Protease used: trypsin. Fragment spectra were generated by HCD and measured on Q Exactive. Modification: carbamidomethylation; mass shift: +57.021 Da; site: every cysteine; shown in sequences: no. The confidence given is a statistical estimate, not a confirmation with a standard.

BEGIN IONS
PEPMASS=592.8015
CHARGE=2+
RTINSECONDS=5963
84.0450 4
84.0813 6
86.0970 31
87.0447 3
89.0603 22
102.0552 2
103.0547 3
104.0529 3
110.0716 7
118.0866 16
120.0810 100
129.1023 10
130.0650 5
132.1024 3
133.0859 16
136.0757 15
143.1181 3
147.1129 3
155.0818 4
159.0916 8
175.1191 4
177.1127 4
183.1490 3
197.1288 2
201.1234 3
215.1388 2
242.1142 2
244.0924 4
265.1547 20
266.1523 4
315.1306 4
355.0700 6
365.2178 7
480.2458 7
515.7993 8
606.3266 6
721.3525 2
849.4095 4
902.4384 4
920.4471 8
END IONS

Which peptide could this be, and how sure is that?
GPSPPAVDAGAFV
Est. probability: 99%

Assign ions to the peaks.
118.0866 (y1) | 265.1547 (y2) | 155.0818 (b2) | 242.1142 (b3) | 606.3266 (b7) | 721.3525 (b8) | 849.4095 (b10) | 920.4471 (b11) | 902.4384 (b11-H2O) | 244.0924 (internal DAG) | 266.1523 (internal PPA) | 315.1306 (internal DAGA) | 365.2178 (internal PPAV) | 480.2458 (internal PPAVD) | 120.0810 (F immonium)

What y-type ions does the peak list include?
y1 and y2.

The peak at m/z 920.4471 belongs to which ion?
Peak m/z 920.4471 -> b11: the first 11 residues (GPSPPAVDAGA), charge 1+.

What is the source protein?
Uncharacterized protein (NEMVEDRAFT_v1g245535, A7SIT4), residues 244 to 256.